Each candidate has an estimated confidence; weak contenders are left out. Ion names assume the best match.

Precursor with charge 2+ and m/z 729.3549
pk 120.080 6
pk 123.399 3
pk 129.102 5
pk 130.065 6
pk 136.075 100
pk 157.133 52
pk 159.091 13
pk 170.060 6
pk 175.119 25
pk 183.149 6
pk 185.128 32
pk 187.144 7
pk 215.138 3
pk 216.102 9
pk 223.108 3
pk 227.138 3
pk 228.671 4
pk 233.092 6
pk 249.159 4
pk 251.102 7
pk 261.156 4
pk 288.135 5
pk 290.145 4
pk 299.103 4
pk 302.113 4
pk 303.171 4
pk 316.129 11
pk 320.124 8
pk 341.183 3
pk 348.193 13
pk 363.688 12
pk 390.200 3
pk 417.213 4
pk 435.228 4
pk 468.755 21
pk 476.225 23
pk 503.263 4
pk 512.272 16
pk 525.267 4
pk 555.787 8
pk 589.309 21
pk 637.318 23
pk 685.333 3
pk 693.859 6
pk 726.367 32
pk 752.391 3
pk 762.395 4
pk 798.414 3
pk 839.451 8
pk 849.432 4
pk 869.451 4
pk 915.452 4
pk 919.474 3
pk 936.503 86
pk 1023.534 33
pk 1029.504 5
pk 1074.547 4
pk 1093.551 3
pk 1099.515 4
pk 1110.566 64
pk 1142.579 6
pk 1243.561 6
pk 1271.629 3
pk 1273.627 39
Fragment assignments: 261.16: y2 +NK; 525.27: y4 +TY; 752.39: y6 +NL; 915.45: y7 +Y; 1029.50: y8 +N; 1142.58: y9 +I; 1271.63: y10 +E; 316.13: b2 +WE; 129.10: y1-H2O; 288.14: a2; 136.08: Y immonium; 159.09: W immonium
Putative IDs: {"WEINYNLTYNK": "99%"}
Formula: C68H96N16O20; Monoisotopic mass: 1456.6987 Da; Precursor mass error: -2.4 ppm; Share of listed intensity explained: 20%; Bond coverage: 7 of 10; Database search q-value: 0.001; Measured neutral mass: 1456.695 Da; Order not fixed by the main ion series: N6-L7, T8-Y9, N10-K11

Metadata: Enzyme used for proteolysis: trypsin. Instrument = Q Exactive HF; fragmentation = HCD.